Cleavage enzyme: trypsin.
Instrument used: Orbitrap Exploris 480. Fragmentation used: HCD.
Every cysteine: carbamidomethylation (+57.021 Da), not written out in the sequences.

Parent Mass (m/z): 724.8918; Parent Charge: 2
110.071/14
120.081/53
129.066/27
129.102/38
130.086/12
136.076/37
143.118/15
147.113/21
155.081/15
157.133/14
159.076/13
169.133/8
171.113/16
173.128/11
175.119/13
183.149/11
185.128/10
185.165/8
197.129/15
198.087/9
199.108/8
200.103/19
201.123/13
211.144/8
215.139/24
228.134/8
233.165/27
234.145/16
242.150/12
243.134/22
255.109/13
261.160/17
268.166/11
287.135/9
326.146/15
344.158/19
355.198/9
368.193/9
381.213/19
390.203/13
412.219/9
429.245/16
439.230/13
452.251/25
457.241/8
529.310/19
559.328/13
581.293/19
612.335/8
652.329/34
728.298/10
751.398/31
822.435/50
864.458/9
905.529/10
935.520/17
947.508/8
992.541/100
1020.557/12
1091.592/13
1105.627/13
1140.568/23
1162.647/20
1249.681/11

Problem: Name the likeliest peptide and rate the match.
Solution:
1. GAASGIGLAVAEAFSK 0.99

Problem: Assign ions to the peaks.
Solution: 120.081 (immonium F); 129.066 (b2); 129.102 (y1-H2O); 130.086 (y1-NH3); 143.118 (int(GI-CO)); 147.113 (y1); 157.133 (int(LA-CO)); 159.076 (int(AS)); 171.113 (int(GI)); 185.128 (int(LA)); 200.103 (b3); 228.134 (int(GIG)); 234.145 (y2); 242.150 (int(GLA)); 287.135 (b4); 326.146 (b5-H2O); 344.158 (b5); 381.213 (y3); 429.245 (a6); 439.230 (b6-H2O); 452.251 (y4); 457.241 (b6); 581.293 (y5); 652.329 (y6); 751.398 (y7); 822.435 (y8); 935.520 (y9); 992.541 (y10); 1105.627 (y11); 1162.647 (y12); 1249.681 (y13)